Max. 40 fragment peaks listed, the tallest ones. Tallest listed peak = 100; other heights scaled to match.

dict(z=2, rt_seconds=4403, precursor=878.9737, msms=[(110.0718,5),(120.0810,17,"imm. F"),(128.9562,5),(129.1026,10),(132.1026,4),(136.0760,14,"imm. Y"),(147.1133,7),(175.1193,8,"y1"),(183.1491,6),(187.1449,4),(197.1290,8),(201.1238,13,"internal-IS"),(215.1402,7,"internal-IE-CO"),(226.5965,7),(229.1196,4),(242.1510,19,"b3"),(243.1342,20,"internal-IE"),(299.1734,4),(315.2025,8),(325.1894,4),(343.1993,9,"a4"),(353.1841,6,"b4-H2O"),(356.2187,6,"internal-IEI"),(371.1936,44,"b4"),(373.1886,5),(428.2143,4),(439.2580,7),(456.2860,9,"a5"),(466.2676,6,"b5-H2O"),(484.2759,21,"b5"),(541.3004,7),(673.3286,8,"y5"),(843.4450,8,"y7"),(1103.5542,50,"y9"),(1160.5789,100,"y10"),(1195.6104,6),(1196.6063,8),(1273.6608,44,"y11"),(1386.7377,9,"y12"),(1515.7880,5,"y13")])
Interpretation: GAIEILGPYGISYTFR
Chance of being right: 99%
PTMs: none
Molecular formula: C83H125N19O23
Monoisotopic mass: 1755.9196 Da
Error: +7.6 ppm
Explained intensity: 79%
Cleavages seen: 8 of 15
Precursor neutral mass: 1755.933 Da

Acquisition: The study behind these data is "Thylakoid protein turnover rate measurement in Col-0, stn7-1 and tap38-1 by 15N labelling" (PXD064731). The sample was obtained from Arabidopsis thaliana. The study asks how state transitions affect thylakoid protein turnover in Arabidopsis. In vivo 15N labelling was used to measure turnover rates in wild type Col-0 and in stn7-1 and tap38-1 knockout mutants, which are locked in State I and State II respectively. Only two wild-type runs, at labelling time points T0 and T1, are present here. Sample details: strain: Col-0; genotype: wild type; treatment: 15N metabolic labelling. enzyme=trypsin. Fragmentation: HCD; instrument: Orbitrap Exploris 240.